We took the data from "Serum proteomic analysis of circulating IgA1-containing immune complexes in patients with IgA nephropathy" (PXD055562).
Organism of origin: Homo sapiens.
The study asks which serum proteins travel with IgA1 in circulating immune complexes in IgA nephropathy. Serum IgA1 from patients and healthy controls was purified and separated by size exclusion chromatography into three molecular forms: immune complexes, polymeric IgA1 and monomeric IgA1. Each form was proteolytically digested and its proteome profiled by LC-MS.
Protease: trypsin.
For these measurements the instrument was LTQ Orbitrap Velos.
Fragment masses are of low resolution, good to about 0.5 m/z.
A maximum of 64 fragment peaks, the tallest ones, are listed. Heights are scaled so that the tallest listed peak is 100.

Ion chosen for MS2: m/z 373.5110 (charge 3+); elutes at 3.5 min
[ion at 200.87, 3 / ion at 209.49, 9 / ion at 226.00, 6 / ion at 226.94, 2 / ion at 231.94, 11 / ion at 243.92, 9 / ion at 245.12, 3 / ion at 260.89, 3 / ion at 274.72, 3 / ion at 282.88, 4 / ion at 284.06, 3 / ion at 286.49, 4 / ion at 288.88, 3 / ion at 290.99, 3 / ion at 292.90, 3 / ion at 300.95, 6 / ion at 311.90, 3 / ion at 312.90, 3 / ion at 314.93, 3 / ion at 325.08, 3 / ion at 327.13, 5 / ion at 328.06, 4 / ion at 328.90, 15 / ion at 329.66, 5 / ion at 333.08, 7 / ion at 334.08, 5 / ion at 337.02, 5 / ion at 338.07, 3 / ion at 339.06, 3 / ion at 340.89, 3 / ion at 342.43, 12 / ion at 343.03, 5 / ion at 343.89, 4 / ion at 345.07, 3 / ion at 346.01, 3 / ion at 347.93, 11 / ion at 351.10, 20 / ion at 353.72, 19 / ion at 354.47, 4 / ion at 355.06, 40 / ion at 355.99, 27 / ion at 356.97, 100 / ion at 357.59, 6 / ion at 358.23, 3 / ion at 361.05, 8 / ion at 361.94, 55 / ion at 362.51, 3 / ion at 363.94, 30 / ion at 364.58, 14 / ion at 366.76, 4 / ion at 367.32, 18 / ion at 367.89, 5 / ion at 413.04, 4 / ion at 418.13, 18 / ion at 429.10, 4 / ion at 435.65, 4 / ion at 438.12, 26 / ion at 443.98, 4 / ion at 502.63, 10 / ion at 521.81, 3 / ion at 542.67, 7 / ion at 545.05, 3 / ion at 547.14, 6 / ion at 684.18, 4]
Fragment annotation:
209.49  y3^2
231.94  y2
243.92  b2
351.10  b6^2
355.06  b3-NH3
418.13  y3
438.12  y7^2
502.63  y8^2
547.14  y4
Candidate: NEKAEEWGR (good)
Modifications: none
Molecular formula: C47H71N15O17
Calculated mass: 1117.5152 Da
Share of listed intensity explained: 24%
Cleavages seen: 5 of 8
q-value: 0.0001
Species: Homo sapiens
Observed mass: 1117.511 Da
Peptide ends: one end was not made by the enzyme
Order taken from the database: K3-E5, G8-R9